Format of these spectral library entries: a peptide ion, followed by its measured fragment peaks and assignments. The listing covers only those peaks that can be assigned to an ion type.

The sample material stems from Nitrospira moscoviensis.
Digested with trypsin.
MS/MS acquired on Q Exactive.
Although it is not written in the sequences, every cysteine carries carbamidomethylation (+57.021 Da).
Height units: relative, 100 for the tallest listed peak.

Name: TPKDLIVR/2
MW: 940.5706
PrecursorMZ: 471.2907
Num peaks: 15
70.066 100 imm. P
72.081 36 imm. V
74.061 38 a1
84.081 69 imm. K-NH3
86.097 85 imm. L/I
171.112 40 a2
175.118 69 y1
199.107 22 b2
226.154 25 PK internal
372.241 25 y6++
387.267 19 y3
420.766 71 y7++
500.351 50 y4
615.377 89 y5
743.468 50 y6
Conf.: 99%

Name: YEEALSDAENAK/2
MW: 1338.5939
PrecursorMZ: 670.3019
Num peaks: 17
129.102 13 y1-H2O
136.075 100 imm. Y
147.113 9 y1
201.085 9 EA internal
265.118 72 a2
293.111 48 b2
330.126 11 EEA internal
332.190 18 y3
404.141 9 b3-H2O
422.154 15 b3
493.188 12 b4
532.270 12 y5
647.290 10 y6
734.325 33 y7
847.397 12 y8
918.443 8 y9
1047.483 16 y10
Conf.: 99%

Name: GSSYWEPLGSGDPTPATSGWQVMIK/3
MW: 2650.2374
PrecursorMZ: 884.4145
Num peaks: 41
183.148 24 PL-CO internal
199.107 14 PT internal
211.143 20 PL internal
214.081 20 b3-H2O
223.106 9 SY-CO internal
244.107 10 GW internal
251.101 9 SY internal
252.133 11 TPA-H2O internal
260.196 25 y2
268.165 12 PLG internal
270.144 23 TPA internal
315.143 8 WQ internal
316.127 11 WE internal
317.108 16 GSGD internal
331.139 9 SGW internal
350.147 13 YW internal
355.197 13 PLGS internal
359.174 8 QVM internal
372.164 9 GWQ internal
377.145 10 b4-H2O
391.234 26 y3
490.305 18 y4
527.244 100 PLGSGD internal
553.240 10 a5
581.235 17 b5
600.306 9 y11-H2O++
600.816 13 y11-NH3++
601.327 7 y5-NH3
609.322 32 y11++
618.365 20 y5
692.266 9 b6-H2O
710.280 13 b6
804.432 10 y6
861.471 25 y7
948.490 35 y8
1049.542 45 y9
1120.575 26 y10
1217.627 71 y11
1318.662 7 y12
1397.704 9 y13-H2O
1415.727 18 y13
Conf.: 99%

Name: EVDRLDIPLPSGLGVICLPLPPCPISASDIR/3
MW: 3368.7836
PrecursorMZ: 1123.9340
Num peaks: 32
242.112 5 b4-NH3++
246.126 6 IC-CO internal
258.089 5 PC internal
274.120 11 IC internal
288.202 73 y2
327.201 10 GLGV internal
355.141 9 PPC internal
355.195 6 LPSG internal
412.216 10 b7-H2O++
509.751 5 y9++
511.285 15 PSGLGV internal
606.803 89 y11++
648.325 8 y6
728.354 37 b6
731.891 6 b14++
732.394 6 b14++ M+1
841.436 52 b7
858.461 19 y8
1023.583 12 a9
1051.573 54 b9
1115.541 25 y10
1195.573 7 y11-NH3
1212.597 100 y11
1325.691 5 y12
1422.735 93 y13
1462.772 9 b14
1533.844 9 a15
1535.807 7 y14
1561.828 11 b15
1695.830 9 y15
1808.925 5 y16
1948.015 6 y18-NH3
Conf.: 99%

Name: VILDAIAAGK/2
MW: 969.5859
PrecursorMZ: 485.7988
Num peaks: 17
72.081 79 imm. V
84.081 17 imm. K-NH3
86.097 100 imm. L/I
129.102 21 y1-H2O
130.086 11 y1-NH3
147.112 15 y1
185.164 78 a2
204.133 12 y2
213.159 22 b2
229.117 6 LD internal
275.170 10 y3
300.154 17 LDA internal
346.207 15 y4
371.191 10 DAIA internal
530.323 8 y6
645.349 10 y7
758.429 20 y8
Conf.: 99%